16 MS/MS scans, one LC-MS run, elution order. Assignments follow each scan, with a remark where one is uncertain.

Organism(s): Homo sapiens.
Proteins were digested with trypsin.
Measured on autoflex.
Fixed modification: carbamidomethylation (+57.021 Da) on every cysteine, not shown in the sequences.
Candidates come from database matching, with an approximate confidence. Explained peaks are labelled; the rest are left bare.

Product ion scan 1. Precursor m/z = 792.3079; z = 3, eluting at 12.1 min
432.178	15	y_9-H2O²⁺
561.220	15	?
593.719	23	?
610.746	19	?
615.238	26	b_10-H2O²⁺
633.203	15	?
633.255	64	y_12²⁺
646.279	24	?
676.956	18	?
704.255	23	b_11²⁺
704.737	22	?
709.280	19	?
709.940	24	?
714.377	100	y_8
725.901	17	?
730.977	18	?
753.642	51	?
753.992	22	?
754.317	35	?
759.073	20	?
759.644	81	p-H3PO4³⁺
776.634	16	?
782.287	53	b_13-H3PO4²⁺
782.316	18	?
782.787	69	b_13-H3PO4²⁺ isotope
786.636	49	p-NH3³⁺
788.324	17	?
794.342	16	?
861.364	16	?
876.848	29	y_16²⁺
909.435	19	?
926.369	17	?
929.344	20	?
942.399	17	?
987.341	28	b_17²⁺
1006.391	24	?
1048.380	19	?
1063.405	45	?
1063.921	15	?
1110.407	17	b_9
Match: SYNEEKDEDHCSS(ph)PGGTPASK
Certainty: uncertain, 55%
Runners-up: SYNEEKDEDHCS(ph)SPGGTPASK - outside chance, 5%; another sequence or form - uncertain, 40%
Positional isomers that this scan does not fully resolve.

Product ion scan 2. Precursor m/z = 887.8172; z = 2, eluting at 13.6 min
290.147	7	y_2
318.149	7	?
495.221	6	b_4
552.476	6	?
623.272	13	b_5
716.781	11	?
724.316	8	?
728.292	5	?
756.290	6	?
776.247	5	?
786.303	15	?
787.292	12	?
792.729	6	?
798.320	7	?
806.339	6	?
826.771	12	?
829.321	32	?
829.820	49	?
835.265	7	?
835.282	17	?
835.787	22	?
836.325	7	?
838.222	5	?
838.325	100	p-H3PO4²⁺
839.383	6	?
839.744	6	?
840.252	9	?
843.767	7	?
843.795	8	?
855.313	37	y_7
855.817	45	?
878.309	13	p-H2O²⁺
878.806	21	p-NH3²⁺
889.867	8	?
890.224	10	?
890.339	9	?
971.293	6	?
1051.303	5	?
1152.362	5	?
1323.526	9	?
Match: HEDLQT(ph)DESSM(ox)DDR isolated at M+1
Certainty: outside chance, 30%
Runners-up: another sequence or form - favoured, 70%

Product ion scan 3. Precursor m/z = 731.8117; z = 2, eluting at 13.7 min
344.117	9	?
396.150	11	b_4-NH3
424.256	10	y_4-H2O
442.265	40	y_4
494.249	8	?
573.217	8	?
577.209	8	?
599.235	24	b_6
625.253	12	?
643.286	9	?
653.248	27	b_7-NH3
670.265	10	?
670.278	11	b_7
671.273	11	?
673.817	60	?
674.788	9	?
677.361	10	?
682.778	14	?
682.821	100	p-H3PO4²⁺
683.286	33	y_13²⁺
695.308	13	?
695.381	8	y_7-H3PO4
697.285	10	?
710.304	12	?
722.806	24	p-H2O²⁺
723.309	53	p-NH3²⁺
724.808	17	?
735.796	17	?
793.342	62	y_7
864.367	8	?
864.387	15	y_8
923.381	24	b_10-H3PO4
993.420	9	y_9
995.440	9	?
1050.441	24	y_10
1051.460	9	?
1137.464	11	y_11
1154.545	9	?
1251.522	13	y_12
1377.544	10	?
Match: PNNSGEAPSS(ph)PTPK
Certainty: probable, 85%
Runners-up: PNNSGEAPS(ph)SPTPK - outside chance, 10%
Positional isomers that this scan does not fully resolve.
Monoisotopic mass: 1461.6137 Da
Error: -3.3 ppm
Explained intensity: 64%
Species: Homo sapiens
Order not shown by the fragments: P8-S10, P11-K14

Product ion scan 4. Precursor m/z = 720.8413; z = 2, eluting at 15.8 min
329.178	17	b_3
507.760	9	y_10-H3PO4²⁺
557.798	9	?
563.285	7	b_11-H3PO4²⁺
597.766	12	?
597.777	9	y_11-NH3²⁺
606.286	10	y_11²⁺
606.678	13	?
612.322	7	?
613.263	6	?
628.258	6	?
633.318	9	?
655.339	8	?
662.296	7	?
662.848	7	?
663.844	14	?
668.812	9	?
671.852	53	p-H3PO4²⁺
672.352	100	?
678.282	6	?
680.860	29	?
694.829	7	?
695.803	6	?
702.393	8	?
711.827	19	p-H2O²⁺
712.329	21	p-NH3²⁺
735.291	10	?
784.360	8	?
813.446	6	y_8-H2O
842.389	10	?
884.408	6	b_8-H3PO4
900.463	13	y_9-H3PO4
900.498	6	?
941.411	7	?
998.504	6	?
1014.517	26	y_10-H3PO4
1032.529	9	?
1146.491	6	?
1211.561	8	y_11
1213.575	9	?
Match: TQVNS(ph)EDKGALAK
Certainty: probable, 85%
Runners-up: another sequence or form - outside chance, 15%
Monoisotopic mass: 1439.6657 Da
Error: +1.6 ppm
Explained intensity: 38%
Species: Homo sapiens
Order not shown by the fragments: T1-Q2, N4-K13

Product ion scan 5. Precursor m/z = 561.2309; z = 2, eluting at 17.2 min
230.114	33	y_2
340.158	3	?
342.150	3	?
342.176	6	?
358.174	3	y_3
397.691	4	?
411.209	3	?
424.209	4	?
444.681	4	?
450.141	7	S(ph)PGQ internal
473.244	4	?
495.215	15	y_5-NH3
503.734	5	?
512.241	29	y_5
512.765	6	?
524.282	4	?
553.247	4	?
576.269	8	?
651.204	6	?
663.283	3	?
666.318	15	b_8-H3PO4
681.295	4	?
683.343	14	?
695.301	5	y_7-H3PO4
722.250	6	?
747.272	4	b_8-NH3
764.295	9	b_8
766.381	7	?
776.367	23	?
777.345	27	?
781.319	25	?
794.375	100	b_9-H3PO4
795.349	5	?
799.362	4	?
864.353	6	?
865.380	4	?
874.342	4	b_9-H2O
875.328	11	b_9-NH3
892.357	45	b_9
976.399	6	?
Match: LGASNS(ph)PGQPN
Certainty: favoured, 65%
Runners-up: LGAS(ph)NSPGQPN - outside chance, 5%; another sequence or form - outside chance, 30%
Positional isomers that this scan does not fully resolve.

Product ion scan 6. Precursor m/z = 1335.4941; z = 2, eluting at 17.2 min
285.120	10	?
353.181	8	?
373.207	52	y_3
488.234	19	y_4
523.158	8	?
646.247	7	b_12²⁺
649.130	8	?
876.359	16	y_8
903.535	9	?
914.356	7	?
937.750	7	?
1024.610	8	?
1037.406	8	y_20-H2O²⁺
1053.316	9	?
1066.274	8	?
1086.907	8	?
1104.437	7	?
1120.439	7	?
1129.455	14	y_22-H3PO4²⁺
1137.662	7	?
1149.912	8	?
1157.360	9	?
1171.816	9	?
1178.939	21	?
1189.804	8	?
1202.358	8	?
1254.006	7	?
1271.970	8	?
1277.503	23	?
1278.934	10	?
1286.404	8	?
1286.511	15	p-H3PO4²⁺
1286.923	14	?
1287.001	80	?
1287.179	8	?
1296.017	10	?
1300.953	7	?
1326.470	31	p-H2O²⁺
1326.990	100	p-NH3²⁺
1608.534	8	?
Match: EGQPS(ph)PADEKGN(deam)DSDGEGESDDPEK
Certainty: outside chance, 30%
Runners-up: EGQPSPADEKGNDS(ph)DGEGESDDPEK isolated at M+1 - outside chance, 15%; EGQPS(ph)PADEKGNDSDGEGESDDPEK isolated at M+1 - outside chance, 10%; another sequence or form - uncertain, 45%

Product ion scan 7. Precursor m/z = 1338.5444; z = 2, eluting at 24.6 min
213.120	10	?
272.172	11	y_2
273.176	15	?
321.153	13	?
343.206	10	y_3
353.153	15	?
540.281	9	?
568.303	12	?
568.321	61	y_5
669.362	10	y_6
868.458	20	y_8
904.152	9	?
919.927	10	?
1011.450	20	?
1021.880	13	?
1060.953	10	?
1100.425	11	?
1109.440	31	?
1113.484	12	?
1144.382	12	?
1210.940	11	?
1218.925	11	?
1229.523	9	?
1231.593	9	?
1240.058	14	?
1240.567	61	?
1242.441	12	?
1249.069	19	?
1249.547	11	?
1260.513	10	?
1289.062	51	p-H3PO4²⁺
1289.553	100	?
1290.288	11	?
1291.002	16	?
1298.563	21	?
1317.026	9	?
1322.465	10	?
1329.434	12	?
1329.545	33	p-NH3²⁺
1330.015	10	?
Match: S(ph)ASNVPSGKS(ph)TDEEEEAQTPQAPR isolated at M+1
Certainty: outside chance, 20%
Runners-up: S(ph)ASNVPSGKST(ph)DEEEEAQTPQAPR isolated at M+1 - outside chance, 15%; S(ph)ASNVPS(ph)GKSTDEEEEAQTPQAPR isolated at M+1 - outside chance, 10%; S(ph)AS(ph)NVPSGKSTDEEEEAQTPQAPR isolated at M+1 - outside chance, 10%; another sequence or form - uncertain, 45%
Positional isomers that this scan does not fully resolve.

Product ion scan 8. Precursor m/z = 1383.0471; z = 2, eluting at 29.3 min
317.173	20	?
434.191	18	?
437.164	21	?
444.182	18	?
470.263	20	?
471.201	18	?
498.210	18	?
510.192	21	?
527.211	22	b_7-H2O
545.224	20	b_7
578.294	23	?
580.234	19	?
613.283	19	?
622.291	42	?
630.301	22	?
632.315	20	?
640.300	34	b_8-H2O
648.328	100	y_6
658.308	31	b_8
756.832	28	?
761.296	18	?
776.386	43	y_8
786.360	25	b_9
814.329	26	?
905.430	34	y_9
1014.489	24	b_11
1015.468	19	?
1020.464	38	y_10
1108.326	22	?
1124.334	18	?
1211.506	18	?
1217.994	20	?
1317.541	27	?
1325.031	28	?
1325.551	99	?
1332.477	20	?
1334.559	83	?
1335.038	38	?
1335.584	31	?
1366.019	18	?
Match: GTGSGGQLQDLDCSS(ph)SDDEGAAQNSTK
Certainty: uncertain, 40%
Runners-up: GTGSGGQLQDLDCS(ph)SSDDEGAAQNSTK - outside chance, 25%; GTGSGGQLQDLDCSSS(ph)DDEGAAQNSTK - outside chance, 25%
Positional isomers that this scan does not fully resolve.
Species: Homo sapiens

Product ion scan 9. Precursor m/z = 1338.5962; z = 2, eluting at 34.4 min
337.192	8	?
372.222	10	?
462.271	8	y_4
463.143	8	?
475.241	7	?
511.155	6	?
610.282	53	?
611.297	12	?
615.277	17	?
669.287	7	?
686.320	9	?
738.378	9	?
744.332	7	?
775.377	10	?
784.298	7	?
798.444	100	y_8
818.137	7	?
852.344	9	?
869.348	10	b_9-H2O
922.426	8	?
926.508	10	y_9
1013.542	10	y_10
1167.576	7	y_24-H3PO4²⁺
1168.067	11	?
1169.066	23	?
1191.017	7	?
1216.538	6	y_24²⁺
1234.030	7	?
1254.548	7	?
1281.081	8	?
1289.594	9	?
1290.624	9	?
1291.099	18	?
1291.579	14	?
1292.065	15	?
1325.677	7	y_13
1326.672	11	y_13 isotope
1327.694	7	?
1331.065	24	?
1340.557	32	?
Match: DQPDGSSLSPAQS(ph)PSQSQPPAASSLR isolated at M+1
Certainty: outside chance, 30%
Runners-up: DQPDGSSLS(ph)PAQSPSQSQPPAASSLR isolated at M+1 - outside chance, 20%; another sequence or form - uncertain, 50%
Positional isomers that this scan does not fully resolve.

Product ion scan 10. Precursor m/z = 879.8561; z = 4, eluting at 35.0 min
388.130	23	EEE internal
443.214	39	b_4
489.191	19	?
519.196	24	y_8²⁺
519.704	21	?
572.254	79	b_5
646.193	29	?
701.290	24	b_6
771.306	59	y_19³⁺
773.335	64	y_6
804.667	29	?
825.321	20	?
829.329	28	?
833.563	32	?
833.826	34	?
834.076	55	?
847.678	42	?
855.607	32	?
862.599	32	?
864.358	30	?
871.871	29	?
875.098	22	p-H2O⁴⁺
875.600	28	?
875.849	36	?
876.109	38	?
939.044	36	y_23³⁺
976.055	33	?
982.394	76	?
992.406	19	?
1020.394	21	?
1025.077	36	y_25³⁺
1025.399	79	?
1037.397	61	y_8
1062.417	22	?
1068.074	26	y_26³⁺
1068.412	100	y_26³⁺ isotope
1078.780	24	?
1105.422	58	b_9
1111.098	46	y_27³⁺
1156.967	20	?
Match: ALEEEEM(ox)EQVGQAEHLEEEHDPS(ph)PEEQDR isolated at M+1
Certainty: favoured, 80%
Runners-up: another sequence or form - outside chance, 20%

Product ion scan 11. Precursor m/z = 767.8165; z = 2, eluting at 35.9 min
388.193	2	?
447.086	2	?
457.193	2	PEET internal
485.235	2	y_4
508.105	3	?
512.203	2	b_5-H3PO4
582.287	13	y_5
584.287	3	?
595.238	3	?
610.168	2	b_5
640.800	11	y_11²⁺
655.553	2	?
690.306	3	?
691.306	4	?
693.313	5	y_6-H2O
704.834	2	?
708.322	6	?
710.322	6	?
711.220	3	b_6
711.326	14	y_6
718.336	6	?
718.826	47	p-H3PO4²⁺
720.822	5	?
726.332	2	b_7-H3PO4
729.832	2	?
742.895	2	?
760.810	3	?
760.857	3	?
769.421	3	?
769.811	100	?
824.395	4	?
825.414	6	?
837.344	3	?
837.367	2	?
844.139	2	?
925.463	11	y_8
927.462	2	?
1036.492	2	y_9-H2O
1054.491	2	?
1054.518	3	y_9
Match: SS(ph)PEETIEPESLH
Certainty: favoured, 65%
Runners-up: S(ph)SPEETIEPESLH - outside chance, 30%
Positional isomers that this scan does not fully resolve.
Species: Homo sapiens

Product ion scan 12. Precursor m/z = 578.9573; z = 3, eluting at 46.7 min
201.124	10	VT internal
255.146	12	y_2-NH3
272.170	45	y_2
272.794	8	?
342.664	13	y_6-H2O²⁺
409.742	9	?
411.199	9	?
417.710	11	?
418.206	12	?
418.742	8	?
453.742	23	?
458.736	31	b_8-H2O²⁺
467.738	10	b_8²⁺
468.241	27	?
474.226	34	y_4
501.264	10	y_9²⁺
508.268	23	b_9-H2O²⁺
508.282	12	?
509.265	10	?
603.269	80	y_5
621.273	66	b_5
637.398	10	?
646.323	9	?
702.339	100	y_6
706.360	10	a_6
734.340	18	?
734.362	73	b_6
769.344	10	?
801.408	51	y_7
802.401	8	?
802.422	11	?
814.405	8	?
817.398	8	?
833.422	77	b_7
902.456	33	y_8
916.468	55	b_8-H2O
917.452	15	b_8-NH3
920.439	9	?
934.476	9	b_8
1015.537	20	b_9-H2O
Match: SRS(ph)PLLVTVVESDPR
Certainty: probable, 90%
Runners-up: S(ph)RSPLLVTVVESDPR - outside chance, 5%
Positional isomers that this scan does not fully resolve.
Monoisotopic mass: 1733.8713 Da
Error: -12.2 ppm
Explained intensity: 78%
Species: Homo sapiens
Order not shown by the fragments: S1-L5, S12-D13, P14-R15

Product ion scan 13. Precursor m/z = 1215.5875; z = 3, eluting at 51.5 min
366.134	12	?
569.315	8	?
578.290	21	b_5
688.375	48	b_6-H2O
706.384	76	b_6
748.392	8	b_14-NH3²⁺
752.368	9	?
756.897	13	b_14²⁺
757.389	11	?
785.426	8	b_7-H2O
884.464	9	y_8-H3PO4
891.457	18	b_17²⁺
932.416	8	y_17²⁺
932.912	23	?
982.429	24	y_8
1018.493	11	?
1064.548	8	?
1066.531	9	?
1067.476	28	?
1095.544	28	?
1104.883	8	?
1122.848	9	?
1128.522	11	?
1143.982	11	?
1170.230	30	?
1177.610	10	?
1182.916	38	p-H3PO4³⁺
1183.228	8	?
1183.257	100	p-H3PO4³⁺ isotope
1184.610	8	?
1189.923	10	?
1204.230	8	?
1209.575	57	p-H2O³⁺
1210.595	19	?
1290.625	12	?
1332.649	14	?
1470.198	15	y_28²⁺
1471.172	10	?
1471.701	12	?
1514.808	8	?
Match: HPELTKPPPLMAAEPTAPLSHSASSDPADRLS(ph)PF
Certainty: uncertain, 60%
Runners-up: another sequence or form - uncertain, 40%

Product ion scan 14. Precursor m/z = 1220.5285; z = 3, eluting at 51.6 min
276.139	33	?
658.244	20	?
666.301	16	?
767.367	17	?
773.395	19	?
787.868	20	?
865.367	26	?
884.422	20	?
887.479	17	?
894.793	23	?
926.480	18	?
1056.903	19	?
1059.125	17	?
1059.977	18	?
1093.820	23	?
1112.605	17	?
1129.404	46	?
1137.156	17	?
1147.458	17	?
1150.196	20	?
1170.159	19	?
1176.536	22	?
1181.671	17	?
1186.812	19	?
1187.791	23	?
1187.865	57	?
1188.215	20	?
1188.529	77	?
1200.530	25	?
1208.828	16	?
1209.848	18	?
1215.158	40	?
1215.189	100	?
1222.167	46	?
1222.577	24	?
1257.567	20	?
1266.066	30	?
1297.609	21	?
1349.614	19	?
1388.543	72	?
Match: no confident match

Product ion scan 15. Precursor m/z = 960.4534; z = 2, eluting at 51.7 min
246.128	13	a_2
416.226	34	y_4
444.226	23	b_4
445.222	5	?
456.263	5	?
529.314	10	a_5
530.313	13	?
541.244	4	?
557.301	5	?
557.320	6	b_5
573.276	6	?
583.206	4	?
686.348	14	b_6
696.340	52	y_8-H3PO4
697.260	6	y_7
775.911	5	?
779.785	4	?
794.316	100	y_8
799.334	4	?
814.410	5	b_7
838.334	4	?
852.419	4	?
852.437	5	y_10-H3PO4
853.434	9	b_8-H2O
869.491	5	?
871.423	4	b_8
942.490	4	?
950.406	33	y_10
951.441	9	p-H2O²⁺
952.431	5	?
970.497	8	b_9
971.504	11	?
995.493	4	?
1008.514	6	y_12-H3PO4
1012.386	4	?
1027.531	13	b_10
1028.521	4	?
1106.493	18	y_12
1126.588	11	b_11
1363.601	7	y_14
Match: CLLGIEQGVGVPGGS(ph)PGSR
Certainty: secure, 98%
Monoisotopic mass: 1918.8972 Da
Error: -2.6 ppm
Explained intensity: 79%
Species: Homo sapiens
Order not shown by the fragments: C1-G4, G13-S15, P16-R19

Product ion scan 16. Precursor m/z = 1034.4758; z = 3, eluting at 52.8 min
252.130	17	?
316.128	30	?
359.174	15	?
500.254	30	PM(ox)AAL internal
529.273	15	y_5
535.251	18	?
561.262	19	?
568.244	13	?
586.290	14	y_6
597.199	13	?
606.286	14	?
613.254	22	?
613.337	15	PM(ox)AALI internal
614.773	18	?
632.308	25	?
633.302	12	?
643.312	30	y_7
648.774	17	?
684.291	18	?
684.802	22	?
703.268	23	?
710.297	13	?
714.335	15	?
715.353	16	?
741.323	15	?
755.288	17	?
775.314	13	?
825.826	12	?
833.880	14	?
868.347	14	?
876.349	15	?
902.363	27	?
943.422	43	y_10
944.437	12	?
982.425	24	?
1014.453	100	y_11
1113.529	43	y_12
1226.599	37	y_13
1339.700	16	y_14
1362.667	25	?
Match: TTPPEAAQNGQS(ph)PM(ox)AALILVADNAGGSHASK isolated at M+1
Certainty: uncertain, 50%
Runners-up: TT(ph)PPEAAQNGQSPM(ox)AALILVADNAGGSHASK isolated at M+1 - outside chance, 20%; T(ph)TPPEAAQN(deam)GQSPM(ox)AALILVADNAGGSHASK - outside chance, 15%; another sequence or form - outside chance, 15%
Species: Homo sapiens